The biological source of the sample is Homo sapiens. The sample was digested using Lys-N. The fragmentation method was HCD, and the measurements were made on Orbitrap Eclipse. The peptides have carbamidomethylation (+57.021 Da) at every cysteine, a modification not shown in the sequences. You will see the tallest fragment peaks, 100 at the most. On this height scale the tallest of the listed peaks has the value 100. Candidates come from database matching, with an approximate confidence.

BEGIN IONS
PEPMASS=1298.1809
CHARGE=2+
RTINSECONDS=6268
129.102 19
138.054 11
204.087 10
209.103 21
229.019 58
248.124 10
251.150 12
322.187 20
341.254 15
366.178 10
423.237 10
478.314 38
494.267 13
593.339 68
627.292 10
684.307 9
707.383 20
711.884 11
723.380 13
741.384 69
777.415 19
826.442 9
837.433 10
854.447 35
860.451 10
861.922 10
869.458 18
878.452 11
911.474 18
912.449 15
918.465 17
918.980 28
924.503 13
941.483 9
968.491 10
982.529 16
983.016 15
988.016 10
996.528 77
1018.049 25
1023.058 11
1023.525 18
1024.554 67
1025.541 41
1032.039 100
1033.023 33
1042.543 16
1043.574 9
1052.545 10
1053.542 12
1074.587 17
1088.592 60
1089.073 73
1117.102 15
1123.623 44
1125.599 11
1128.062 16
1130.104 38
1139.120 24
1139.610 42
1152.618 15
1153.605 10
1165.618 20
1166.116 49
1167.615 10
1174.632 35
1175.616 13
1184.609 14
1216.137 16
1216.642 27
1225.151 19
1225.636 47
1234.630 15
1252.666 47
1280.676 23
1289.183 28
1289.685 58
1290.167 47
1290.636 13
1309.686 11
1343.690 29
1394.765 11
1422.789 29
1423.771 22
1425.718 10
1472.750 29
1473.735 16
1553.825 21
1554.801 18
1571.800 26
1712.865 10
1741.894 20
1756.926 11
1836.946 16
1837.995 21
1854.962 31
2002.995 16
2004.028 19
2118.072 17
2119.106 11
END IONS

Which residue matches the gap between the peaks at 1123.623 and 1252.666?
The distance between the peaks is 129.043, which fits the residue mass of glutamate (E), 129.043.

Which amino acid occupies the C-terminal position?
It is glutamine (Q).

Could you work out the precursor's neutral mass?
In daltons, 2594.347, from (m/z − 1.00728) × 2.

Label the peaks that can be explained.
1032.039 -> b19^2, 996.528 -> b18^2, 741.384 -> y7, 593.339 -> b5, 1024.554 -> b9, 1088.592 -> b20^2, 1289.685 -> prec-17^2, 1166.116 -> b22-17^2, 1252.666 -> b11, 1225.636 -> y23-17^2, 1123.623 -> b10, 1025.541 -> y10-17, 478.314 -> b4, 1130.104 -> b21-18^2, 854.447 -> b7, 1174.632 -> b22^2, 1854.962 -> b17, 1472.750 -> y14, 1422.789 -> b13, 1343.690 -> y13, 1289.183 -> prec-18^2, 918.980 -> b17-18^2, 1216.642 -> b23-17^2, 1571.800 -> y15, 1139.120 -> b21^2, 1553.825 -> b14, 209.103 -> internal-HA, 1741.894 -> y17, 707.383 -> b6, 1165.618 -> b22-18^2, 322.187 -> internal-HAI, 777.415 -> b14^2, 1225.151 -> b23^2, 1023.525 -> b19-17^2, 911.474 -> b8, 869.458 -> b16-18^2, 1554.801 -> y15-17, 2118.072 -> y20, 1042.543 -> y10, 1836.946 -> b17-18, 2002.995 -> y19, 1216.137 -> b23-18^2, 1128.062 -> y21^2, 341.254 -> b3, 1184.609 -> y22^2, 1175.616 -> y22-18^2, 723.380 -> y7-18, 251.150 -> internal-IH, 711.884 -> b13^2, 1309.686 -> b12, 878.452 -> b16^2, 366.178 -> internal-IHD, 837.433 -> b7-17, 423.237 -> internal-HAIT, 248.124 -> y2, 988.016 -> b18-17^2

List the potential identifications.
{"KVIHDNFGIVEGLMTTVHAITATQ": "99%"}

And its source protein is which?
Glyceraldehyde-3-phosphate dehydrogenase (GAPDH, P04406), residues 162 to 185.

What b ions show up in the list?
b3, b4, b5, b6, b7, b8, b9, b10, b11, b12, b13, b14, b16, b17, b18, b19, b20, b21, b22 and b23.

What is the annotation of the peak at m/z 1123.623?
m/z 1123.623 = b10; the first 10 residues (KVIHDNFGIV), charge 1+.

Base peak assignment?
m/z 1032.039 is labelled b19^2, which refers to the first 19 residues (KVIHDNFGIVEGLMTTVHA), charge 2+.